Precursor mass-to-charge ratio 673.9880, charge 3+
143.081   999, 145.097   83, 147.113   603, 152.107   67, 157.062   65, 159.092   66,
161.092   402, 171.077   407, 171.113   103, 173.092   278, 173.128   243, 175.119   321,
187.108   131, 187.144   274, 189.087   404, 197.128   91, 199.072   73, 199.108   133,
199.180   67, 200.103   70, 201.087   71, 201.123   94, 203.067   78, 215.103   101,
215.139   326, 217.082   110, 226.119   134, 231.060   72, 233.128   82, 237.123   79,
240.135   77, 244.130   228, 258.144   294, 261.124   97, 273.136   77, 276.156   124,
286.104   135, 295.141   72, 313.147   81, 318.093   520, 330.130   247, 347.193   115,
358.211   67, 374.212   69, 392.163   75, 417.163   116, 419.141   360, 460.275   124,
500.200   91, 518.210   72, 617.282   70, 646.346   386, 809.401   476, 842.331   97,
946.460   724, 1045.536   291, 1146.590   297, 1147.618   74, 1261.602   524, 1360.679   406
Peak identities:
y1 147.11
y2 276.16
y3 347.19
y4 460.28
y6 646.35
y7 809.40
y8 946.46
y9 1045.54
y10 1146.59
y11 1261.60
y12 1360.68
b2 143.08
b3 244.13
y2-18 258.14
b3-18 226.12
b4-18 313.15
AT-28 internal 145.10
TS-28 internal 161.09
TS-18 internal 171.08
AT internal 173.09
TV-28 internal 173.13
DV-28 internal 187.11
TS internal 189.09
DT-18 internal 199.07
AE internal 201.09
TV internal 201.12
SD internal 203.07
DV internal 215.10
DT internal 217.08
DD internal 231.06
SDD internal 318.09
DDV internal 330.13
SDDV internal 417.16
TSDD internal 419.14
Suggested sequence: AATSDDVVDTVHYGELAEK
How sure: firm
PTMs: none
Chemical formula: C86H134N22O34
Error: -0.5 ppm
Explained intensity: 77%
Backbone bonds with an ion: 13 of 18

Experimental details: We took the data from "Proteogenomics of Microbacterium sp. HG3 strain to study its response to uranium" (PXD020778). Species: Microbacterium sp. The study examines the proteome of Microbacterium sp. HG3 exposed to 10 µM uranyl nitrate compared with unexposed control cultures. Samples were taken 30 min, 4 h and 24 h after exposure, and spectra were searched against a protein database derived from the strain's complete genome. Recorded for this sample: strain: HG3. The enzyme used for digestion was trypsin. The peptides were measured on Q Exactive HF.